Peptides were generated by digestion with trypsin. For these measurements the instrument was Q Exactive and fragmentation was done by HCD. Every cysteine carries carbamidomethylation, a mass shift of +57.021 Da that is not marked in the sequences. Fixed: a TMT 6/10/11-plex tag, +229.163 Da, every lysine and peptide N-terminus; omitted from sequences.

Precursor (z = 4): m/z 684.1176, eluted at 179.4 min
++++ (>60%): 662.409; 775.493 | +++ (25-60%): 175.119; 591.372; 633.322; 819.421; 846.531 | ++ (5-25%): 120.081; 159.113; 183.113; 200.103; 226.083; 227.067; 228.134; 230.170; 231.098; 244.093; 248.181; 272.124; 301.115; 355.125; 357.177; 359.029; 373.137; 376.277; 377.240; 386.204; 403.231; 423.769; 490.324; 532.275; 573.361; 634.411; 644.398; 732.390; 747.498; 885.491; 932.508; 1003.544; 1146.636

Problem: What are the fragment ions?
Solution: 120.08 -> immonium F, 175.12 -> y1, 200.10 -> internal-AQ, 228.13 -> internal-IN, 230.17 -> whole tag, 231.10 -> internal-TE, 244.09 -> internal-QD, 272.12 -> internal-DGV, 301.12 -> internal-QDG, 355.13 -> internal-NEE-H2O, 357.18 -> internal-INE, 373.14 -> internal-NEE, 377.24 -> b1, 386.20 -> y3-NH3, 403.23 -> y3, 490.32 -> b2, 532.28 -> y4, 573.36 -> b3-H2O, 591.37 -> b3, 633.32 -> y5, 634.41 -> a4, 644.40 -> b4-H2O, 662.41 -> b4, 732.39 -> y6, 747.50 -> a5, 775.49 -> b5, 819.42 -> y7, 846.53 -> b6, 932.51 -> y8, 1003.54 -> y9, 1146.64 -> b9

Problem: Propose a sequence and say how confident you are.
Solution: FLTALAQDGVINEEALSVTELDR
Confidence in the match: near certain

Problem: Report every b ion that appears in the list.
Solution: b1, b2, b3, b4, b5, b6 and b9.

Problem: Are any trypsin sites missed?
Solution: There are none.

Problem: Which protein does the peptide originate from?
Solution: Programmed cell death 6-interacting protein (PDCD6IP, Q8WUM4), residues 584 to 606.